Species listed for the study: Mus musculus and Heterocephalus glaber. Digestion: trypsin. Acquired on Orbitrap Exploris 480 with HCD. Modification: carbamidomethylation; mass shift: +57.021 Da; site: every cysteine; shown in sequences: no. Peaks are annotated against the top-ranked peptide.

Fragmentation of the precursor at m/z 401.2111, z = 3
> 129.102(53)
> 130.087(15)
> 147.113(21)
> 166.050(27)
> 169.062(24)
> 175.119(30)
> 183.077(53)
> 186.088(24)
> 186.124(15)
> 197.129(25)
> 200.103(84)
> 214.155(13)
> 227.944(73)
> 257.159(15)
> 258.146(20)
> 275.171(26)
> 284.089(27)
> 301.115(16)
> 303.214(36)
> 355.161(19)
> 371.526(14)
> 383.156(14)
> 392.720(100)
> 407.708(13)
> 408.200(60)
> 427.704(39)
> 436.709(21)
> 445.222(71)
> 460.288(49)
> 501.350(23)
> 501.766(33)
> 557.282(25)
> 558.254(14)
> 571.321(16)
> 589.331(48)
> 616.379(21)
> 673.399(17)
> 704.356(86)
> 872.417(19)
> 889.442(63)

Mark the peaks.
* 704.36 = y6
* 200.10 = b2
* 445.22 = y8^2
* 889.44 = y8
* 408.20 = y7-17^2
* 183.08 = b2-17
* 129.10 = y1-18
* 460.29 = y4
* 589.33 = y5
* 501.77 = y9^2
* 275.17 = y2
* 557.28 = y10-17^2
* 186.09 = internal GQ
* 147.11 = y1
* 436.71 = y8-17^2
* 258.15 = y2-17
* 872.42 = y8-17
* 301.12 = internal GQD
* 571.32 = y5-18
* 130.09 = y1-17
* 257.16 = y2-18
* 186.12 = internal GK
* 407.71 = y7-18^2

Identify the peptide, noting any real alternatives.
AQLGQDEGKQK
Confidence: 99%

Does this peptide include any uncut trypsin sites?
1 left uncut: after K9.

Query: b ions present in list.
b2.